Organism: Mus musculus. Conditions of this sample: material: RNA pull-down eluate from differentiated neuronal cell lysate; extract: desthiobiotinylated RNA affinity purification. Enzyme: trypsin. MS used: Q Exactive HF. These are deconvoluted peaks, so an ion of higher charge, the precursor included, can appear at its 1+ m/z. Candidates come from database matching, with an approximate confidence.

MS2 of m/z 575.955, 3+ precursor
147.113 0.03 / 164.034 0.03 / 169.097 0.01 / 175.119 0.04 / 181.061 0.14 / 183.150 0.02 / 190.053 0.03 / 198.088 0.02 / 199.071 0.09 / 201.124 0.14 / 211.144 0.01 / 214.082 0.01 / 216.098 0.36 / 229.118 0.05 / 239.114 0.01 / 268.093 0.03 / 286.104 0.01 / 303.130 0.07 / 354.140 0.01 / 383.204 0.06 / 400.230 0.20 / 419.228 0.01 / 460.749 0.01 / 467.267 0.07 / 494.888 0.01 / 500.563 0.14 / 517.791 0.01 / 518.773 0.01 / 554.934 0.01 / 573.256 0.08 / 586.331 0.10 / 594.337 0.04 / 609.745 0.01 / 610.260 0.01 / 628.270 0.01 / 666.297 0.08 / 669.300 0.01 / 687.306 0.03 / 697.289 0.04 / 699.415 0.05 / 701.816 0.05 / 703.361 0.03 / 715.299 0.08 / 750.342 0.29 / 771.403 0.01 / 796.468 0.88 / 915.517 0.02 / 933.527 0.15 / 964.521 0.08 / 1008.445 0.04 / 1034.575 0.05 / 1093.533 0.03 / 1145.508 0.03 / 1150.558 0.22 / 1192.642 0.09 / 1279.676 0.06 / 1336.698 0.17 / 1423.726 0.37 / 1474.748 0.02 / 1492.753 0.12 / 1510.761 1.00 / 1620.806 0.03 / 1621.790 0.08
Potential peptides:
- SQSSGSSATHPISVPGAR (confidence 99%)
Calculated monoisotopic mass: 1724.8442 Da
Backbone bonds with an ion: 12 of 17
Source protein: Insulin receptor substrate 2 (Irs2, P81122)
Location: 303-320
Observed mass: 1724.843 Da
Annotated peaks: 1510.76 [y16], 796.47 [y8], 1423.73 [y15], 216.10 [b2], 400.23 [y4], 1336.70 [y14], 933.53 [y9], 201.12 [int(IS)], 1492.75 [y16-H2O], 586.33 [y6], 199.07 [b2-NH3], 1192.64 [y12], 1621.79 [y17-NH3], 467.27 [y9^2+], 303.13 [b3], 383.20 [y4-NH3], 1279.68 [y13], 699.42 [y7], 1034.58 [y10], 175.12 [y1], 1620.81 [y17-H2O], 703.36 [y15-H2O^2+], 198.09 [b2-H2O], 183.15 [int(PI-CO)], 915.52 [y9-H2O], 286.10 [b3-NH3], 517.79 [y10^2+], 239.11 [int(TH)], 211.14 [int(PI)]